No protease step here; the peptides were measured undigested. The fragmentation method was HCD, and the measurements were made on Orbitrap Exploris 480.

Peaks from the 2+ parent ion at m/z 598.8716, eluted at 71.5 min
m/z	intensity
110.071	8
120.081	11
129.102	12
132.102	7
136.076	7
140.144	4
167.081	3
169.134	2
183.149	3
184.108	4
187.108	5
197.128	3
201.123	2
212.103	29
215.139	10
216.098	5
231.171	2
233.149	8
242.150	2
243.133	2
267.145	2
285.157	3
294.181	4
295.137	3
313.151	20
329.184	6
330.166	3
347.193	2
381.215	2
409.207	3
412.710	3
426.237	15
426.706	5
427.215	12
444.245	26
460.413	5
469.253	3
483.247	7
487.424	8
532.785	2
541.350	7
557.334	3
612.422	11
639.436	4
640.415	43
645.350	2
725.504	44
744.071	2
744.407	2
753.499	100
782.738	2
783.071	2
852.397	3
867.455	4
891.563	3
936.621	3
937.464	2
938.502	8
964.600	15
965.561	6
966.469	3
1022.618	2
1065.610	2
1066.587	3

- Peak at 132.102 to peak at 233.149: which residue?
  A gap of 101.047 fits threonine (T), residue mass 101.048.

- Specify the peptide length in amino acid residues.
  Residues: 11.

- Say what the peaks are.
  y1 +L at 132.102 | y2 +T at 233.149 | y3 +N at 347.193 | y4 +P at 444.245 | y5 +I at 557.334 | b5 at 541.350 | b6 +V at 640.415 | b7 +I at 753.499 | b9 +PN at 964.600 | y2-H2O at 215.139 | y3-H2O at 329.184 | y3-NH3 at 330.166 | y4-H2O at 426.237 | y4-NH3 at 427.215 | a6 at 612.422 | a7 at 725.504 | int(PN-CO) at 184.108 | int(SL) at 201.123 | int(PN) at 212.103 | int(NT) at 216.098 | int(PNT) at 313.151

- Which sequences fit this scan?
  ARSLLVIPNTL (confidence 99%)